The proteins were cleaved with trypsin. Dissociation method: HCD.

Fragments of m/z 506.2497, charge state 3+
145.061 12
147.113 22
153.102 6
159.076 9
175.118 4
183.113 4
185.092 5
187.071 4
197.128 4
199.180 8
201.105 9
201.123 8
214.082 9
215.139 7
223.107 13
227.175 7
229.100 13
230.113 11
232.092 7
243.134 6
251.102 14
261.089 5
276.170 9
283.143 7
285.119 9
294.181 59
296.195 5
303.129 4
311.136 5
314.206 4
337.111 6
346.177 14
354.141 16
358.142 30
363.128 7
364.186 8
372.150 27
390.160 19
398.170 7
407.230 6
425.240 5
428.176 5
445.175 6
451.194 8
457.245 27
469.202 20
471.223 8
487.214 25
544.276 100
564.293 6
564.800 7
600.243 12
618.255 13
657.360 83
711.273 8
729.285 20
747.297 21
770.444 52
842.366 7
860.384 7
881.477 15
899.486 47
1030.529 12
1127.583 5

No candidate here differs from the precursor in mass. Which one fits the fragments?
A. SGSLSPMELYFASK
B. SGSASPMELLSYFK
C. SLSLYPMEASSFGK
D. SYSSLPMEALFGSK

B, which is SGSASPMELLSYFK.

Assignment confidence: 99%
Matched peaks:
m/z 145.061: b_2
m/z 147.113: y_1
m/z 159.076: SA internal
m/z 183.113: LS-H2O internal
m/z 185.092: SP internal
m/z 199.180: LL-CO internal
m/z 201.105: PM-CO internal
m/z 201.123: LS internal
m/z 214.082: b_3-H2O
m/z 215.139: EL-CO internal
m/z 223.107: SY-CO internal
m/z 227.175: LL internal
m/z 229.100: PM internal
m/z 232.092: b_3
m/z 243.134: EL internal
m/z 251.102: SY internal
m/z 261.089: ME internal
m/z 276.170: y_2-H2O
m/z 283.143: YF-CO internal
m/z 285.119: b_4-H2O
m/z 294.181: y_2
m/z 296.195: LLS-H2O internal
m/z 303.129: b_4
m/z 311.136: YF internal
m/z 314.206: LLS internal
m/z 346.177: LSY-H2O internal
m/z 358.142: PME internal
m/z 364.186: LSY internal
m/z 372.150: b_5-H2O
m/z 390.160: b_5
m/z 398.170: SYF internal
m/z 445.175: SPME internal
m/z 457.245: y_3
m/z 469.202: b_6-H2O
m/z 471.223: PMEL internal
m/z 487.214: b_6
m/z 544.276: y_4
m/z 564.293: y_9^2
m/z 600.243: b_7-H2O
m/z 618.255: b_7
m/z 657.360: y_5
m/z 729.285: b_8-H2O
m/z 747.297: b_8
m/z 770.444: y_6
m/z 842.366: b_9-H2O
m/z 860.384: b_9
m/z 881.477: y_7-H2O
m/z 899.486: y_7
m/z 1030.529: y_8
m/z 1127.583: y_9